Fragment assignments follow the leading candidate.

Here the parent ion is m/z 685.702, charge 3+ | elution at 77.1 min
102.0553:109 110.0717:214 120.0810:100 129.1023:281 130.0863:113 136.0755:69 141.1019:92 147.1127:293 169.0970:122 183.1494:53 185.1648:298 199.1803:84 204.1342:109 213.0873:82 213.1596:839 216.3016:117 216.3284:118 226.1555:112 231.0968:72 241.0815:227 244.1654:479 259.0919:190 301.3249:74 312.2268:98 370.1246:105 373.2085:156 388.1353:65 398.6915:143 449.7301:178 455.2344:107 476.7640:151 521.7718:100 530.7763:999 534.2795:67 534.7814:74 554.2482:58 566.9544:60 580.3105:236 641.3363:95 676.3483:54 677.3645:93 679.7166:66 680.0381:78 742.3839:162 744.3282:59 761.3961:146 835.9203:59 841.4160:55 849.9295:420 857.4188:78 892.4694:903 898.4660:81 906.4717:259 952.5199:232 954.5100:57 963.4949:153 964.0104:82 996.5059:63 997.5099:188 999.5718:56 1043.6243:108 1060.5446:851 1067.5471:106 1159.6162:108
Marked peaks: 102.0553 is E immonium, 110.0717 is H immonium, 120.0810 is F immonium, 129.1023 is y1-H2O, 130.0863 is y1-NH3, 147.1127 is y1, 226.1555 is y2-H2O, 244.1654 is y2, 398.6915 is b6^2, 455.2344 is b7^2, 554.2482 is b4, 841.4160 is b13-NH3^2, 849.9295 is b13^2, 906.4717 is b14^2, 999.5718 is y8
Leading candidate: MREHLELFWSRVNIPK
Assignment confidence: 0.90
Mods: none | Formula: C94H147N27O23S | Calculated monoisotopic mass: 2054.0884 Da | Observed mass: 2054.084 Da | Stretches of unproven order: M1-H4, L5-E6, W9-N13
Likely also present: LVVPASQCGSLIGK, 2+, precursor 686.39. Ions: 204.1342 is y2, 213.1596 is b2, 312.2268 is b3, 677.3645 is y7, 963.4949 is y10, 1060.5446 is y11, 1159.6162 is y12

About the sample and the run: This one is from Mus musculus. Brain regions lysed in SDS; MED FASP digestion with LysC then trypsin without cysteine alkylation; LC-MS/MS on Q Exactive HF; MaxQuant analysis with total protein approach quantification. The proteins were cleaved with trypsin. Mass spectrometer: Q Exactive HF. Fragmentation method: HCD.